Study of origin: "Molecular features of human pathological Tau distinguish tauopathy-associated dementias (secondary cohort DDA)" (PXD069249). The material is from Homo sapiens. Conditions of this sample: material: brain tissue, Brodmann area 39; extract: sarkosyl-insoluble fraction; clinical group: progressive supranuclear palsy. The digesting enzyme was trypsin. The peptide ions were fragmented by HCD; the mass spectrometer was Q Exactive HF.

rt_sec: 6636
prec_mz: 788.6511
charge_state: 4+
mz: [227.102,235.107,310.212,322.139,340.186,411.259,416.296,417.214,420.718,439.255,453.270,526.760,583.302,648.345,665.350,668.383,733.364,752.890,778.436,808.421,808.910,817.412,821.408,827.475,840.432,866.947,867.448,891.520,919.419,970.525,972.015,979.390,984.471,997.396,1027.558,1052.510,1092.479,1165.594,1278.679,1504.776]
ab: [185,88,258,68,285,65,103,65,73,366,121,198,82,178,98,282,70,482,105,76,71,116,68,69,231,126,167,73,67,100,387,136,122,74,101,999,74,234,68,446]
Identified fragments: 416.296 is y3 +LKR, 668.383 is y5 +HD, 840.432 is y7 +GD, 420.718 is y7++, 1052.510 is y9 +PD, 526.760 is y9++, 1165.594 is y10 +L, 583.302 is y10++, 1278.679 is y11 +I, 1504.776 is y13 +PE, 752.890 is y13++, 817.412 is y14++ +E, 866.947 is y15++ +V, 972.015 is y17++ +PI, 648.345 is y17+++, 235.107 is b2 +YA, 322.139 is b3 +S, 997.396 is b9, 417.214 is b4-H2O, 979.390 is b9-H2O, 1092.479 is b10-H2O, 227.102 is int EP, 310.212 is int IVP, 340.186 is int PEI, 439.255 is int PIVE, 453.270 is int PEIL, 665.350 is int PIVEPE, 867.448 is y15++ iso1
Candidate: YASIC[Dioxidation]QQNGIVPIVEPEILPDGDHDLKR
Confidence in the match: outside chance, 35%
Competing matches: none close